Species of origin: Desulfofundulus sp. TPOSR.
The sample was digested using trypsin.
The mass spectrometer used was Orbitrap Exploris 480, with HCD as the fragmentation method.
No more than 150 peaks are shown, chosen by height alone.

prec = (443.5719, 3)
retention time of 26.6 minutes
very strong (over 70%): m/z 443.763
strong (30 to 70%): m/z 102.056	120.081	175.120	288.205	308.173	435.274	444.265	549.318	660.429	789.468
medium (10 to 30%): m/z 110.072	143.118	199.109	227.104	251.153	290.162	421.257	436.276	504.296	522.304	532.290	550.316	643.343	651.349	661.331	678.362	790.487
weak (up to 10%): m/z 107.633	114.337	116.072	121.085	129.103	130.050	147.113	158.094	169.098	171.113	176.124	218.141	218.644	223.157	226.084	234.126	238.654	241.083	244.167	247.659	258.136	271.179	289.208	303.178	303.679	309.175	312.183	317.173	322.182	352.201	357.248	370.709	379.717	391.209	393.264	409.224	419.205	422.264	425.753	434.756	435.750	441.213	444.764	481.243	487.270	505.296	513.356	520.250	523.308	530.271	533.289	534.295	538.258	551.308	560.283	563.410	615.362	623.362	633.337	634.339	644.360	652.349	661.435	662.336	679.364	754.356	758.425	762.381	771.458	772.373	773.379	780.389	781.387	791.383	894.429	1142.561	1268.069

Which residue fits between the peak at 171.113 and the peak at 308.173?
Gap: 137.060 | Match: histidine (H) | Residue mass: 137.059

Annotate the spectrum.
{"102.056": "E immonium", "110.072": "H immonium", "120.081": "F immonium", "121.085": "F immonium isotope", "143.118": "a2", "158.094": "y1-NH3", "171.113": "b2", "175.120": "y1", "176.124": "y1 isotope", "218.141": "y3++", "218.644": "y3++ isotope", "223.157": "internal IH-CO", "251.153": "internal IH", "271.179": "y2-NH3", "288.205": "y2", "289.208": "y2 isotope", "290.162": "b3-H2O", "308.173": "b3", "309.175": "b3 isotope", "317.173": "b6-H2O++", "352.201": "internal HIT", "393.264": "a4", "421.257": "b4", "422.264": "b4 isotope", "435.274": "y3", "436.276": "y3 isotope", "481.243": "internal HITE", "504.296": "b5-H2O", "505.296": "b5-H2O isotope", "522.304": "b5", "523.308": "b5 isotope", "532.290": "y4-NH3", "533.289": "y4-NH3 isotope", "534.295": "y4-NH3 2nd isotope", "549.318": "y4", "633.337": "b6-H2O", "634.339": "b6-H2O isotope", "651.349": "b6", "652.349": "b6 isotope", "661.331": "y5-NH3", "662.336": "y5-NH3 isotope", "678.362": "y5", "679.364": "y5 isotope", "762.381": "b7-H2O", "780.389": "b7", "781.387": "b7 isotope", "894.429": "b8"}

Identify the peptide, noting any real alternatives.
GIHITEENFLR - very high, 99%

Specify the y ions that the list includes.
y1, y2, y3, y4 and y5.

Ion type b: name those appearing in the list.
b2, b3, b4, b5, b6, b7 and b8.

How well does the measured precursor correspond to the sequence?
Theoretical m/z = 443.5701, thus error = +4.1 ppm.